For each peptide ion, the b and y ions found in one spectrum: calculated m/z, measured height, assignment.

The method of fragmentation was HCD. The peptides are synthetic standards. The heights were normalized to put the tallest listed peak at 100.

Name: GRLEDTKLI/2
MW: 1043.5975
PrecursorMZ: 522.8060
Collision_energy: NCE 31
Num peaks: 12
132.102 7 y1
214.130 3 b2
245.186 31 y2
373.281 2 y3
400.717 9 b7++
456.257 10 b4
457.259 98 b8++
474.329 5 y4
571.283 67 b5
672.331 67 b6
800.426 100 b7
913.510 6 b8

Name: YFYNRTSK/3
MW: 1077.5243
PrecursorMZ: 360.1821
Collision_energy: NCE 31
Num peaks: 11
147.113 43 y1
234.145 10 y2
246.150 3 y4++
303.172 12 y5++
311.139 6 b2
335.193 5 y3
384.704 62 y6++
458.238 32 y7++
491.294 11 y4
605.337 100 y5
768.400 57 y6

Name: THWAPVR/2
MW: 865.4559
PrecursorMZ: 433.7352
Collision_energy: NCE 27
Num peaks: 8
175.119 5 y1
239.114 53 b2
371.240 7 y3
383.211 27 y6++
425.193 10 b3
442.277 25 y4
496.230 2 b4
628.357 100 y5